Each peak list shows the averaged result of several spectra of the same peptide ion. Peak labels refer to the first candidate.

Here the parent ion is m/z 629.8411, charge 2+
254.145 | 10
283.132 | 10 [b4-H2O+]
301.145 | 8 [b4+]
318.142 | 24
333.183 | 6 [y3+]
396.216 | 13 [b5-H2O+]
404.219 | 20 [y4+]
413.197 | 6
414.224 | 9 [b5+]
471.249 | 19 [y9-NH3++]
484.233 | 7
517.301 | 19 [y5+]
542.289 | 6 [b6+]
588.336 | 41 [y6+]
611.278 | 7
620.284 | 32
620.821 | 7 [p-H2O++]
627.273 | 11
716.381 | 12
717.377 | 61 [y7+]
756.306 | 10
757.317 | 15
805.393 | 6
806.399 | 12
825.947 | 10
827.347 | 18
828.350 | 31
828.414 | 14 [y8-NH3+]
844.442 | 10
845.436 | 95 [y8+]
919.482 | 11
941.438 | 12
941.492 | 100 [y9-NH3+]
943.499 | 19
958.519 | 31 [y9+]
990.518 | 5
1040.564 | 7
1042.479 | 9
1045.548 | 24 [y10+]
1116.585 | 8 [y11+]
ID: AAASLQEALASAR (secure, 99%)
PTMs: none | Elemental formula: C52H91N17O19 | Share of listed intensity explained: 63% | Backbone bonds with an ion: 9 of 12

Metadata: The sample derives from Zea mays. Precursor fragmentation: CID.